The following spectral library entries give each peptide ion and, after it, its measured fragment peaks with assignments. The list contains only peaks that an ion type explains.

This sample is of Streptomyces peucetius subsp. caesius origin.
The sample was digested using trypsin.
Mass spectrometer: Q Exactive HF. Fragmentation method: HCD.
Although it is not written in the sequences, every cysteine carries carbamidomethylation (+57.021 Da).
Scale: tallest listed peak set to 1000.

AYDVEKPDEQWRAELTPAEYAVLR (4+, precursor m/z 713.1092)
BEGIN PEAKS
picco 207.113: 565 "a2"
picco 235.108: 249 "b2"
picco 240.135: 303 "internal EK-H2O"
picco 258.145: 129 "internal EK"
picco 271.176: 130 "y2-NH3"
picco 288.203: 249 "y2"
picco 298.141: 299 "internal PAE"
picco 350.135: 689 "b3"
picco 387.272: 386 "y3"
picco 458.311: 751 "y4"
picco 459.754: 277 "y8++"
picco 578.243: 128 "b5"
picco 621.372: 1000 "y5"
picco 750.414: 769 "y6"
picco 821.451: 480 "y7"
picco 859.389: 149 "b14++"
picco 918.509: 492 "y8"
picco 957.456: 214 "b16-H2O++"
picco 966.459: 168 "b16++"
picco 1072.529: 162 "y18++"
END PEAKS
Chance of being right: 99%

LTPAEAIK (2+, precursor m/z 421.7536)
BEGIN PEAKS
picco 70.066: 476 "immonium P"
picco 74.061: 63 "immonium T"
picco 84.045: 106 "immonium E-H2O"
picco 84.081: 288 "immonium K-NH3"
picco 86.097: 1000 "immonium L/I"
picco 102.056: 78 "immonium E"
picco 129.103: 687 "y1-H2O"
picco 130.087: 72 "y1-NH3"
picco 141.102: 116 "internal PA-CO"
picco 147.113: 161 "y1"
picco 169.097: 112 "internal PA"
picco 173.092: 60 "internal AE-CO"
picco 187.144: 429 "a2"
picco 201.088: 70 "internal AE"
picco 215.139: 167 "b2"
picco 298.140: 133 "internal PAE"
picco 314.686: 423 "y6++"
picco 369.177: 332 "internal PAEA"
picco 460.278: 54 "y4"
picco 531.315: 134 "y5"
picco 628.364: 221 "y6"
END PEAKS
Chance of being right: 98%